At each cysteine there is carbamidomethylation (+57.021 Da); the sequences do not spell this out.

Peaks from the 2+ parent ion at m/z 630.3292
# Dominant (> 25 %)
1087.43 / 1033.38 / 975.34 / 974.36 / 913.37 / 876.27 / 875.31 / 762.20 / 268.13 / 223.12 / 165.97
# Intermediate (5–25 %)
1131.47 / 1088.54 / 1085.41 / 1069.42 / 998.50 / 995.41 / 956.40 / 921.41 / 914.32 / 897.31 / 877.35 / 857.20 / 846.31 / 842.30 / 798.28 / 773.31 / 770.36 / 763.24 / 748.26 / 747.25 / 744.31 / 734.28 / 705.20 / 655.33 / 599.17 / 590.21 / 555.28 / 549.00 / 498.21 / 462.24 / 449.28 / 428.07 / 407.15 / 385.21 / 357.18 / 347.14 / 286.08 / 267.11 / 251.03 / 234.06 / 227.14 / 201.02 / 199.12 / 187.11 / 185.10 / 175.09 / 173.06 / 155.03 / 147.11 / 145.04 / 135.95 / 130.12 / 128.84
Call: ATLVIYDDLSK and a sodium ion in place of a proton (+21.982 Da), position not fixed by the fragments (confidence 0.90)
Protein: ATP synthase subunit alpha (atpA, Q112Z6); Location: 256-266; Taxon: Trichodesmium erythraeum
Peak labels: Imm-Y at 135.95, a2 at 145.04, y1 at 147.11, b2-H2O at 155.03, b2 at 173.06, y2 at 234.06, b3-H2O at 268.13, b3 at 286.08, y3 at 347.14, a4 at 357.18, b4 at 385.21, y4 at 462.24, b5 at 498.21, y5 at 599.17, y6 at 762.20, y6+i at 763.24, a7 at 770.36, b7 at 798.28, y7 at 875.31, y7+i at 876.27, b8 at 913.37, b8+i at 914.32, y8-H2O at 956.40, y8 at 974.36, y8+i at 975.34, y9-H2O at 1069.42, a10 at 1085.41, y9 at 1087.43, y9+i at 1088.54

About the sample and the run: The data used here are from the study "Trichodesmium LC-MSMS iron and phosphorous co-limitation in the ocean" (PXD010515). Species of origin: Trichodesmium erythraeum IMS101. Conditions of this sample: strain: IMS101. The sample was digested using trypsin. MS used: Orbitrap Fusion. Fragment tolerance: 0.5 m/z.